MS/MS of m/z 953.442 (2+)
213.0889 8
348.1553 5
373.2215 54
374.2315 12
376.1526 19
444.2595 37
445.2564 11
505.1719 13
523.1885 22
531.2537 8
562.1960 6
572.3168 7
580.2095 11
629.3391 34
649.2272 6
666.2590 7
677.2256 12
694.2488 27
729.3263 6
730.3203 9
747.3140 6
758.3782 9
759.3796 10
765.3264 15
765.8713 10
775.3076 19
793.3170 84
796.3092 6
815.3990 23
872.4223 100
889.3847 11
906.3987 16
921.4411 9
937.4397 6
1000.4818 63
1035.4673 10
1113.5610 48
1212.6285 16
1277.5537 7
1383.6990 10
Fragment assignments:
y3 373.2215
y4 444.2595
b4-H2O 505.1719
b4 523.1885
b5-H2O 562.1960
y5 572.3168
b5 580.2095
y6 629.3391
a6 666.2590
b6-NH3 677.2256
b6 694.2488
y7 758.3782
a7 765.3264
b7-H2O 775.3076
b7 793.3170
y8 815.3990
y9 872.4223
b8-NH3 889.3847
b8 906.3987
y10 1000.4818
y11 1113.5610
y12 1212.6285
b12 1277.5537
y14 1383.6990
Best match: [Formyl]-EAYMGNVLQGGEGQAPTR - 65% or none of these - 35%
Measured neutral mass: 1904.869 Da

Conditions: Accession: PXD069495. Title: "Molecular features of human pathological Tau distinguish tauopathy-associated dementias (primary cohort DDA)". The sample comes from Homo sapiens. Recorded for this sample: material: cerebral cortex; clinical group: chronic traumatic encephalopathy; extract: sarkosyl-insoluble fraction. The protein sample was treated with trypsin for digestion. Data acquired on timsTOF Pro.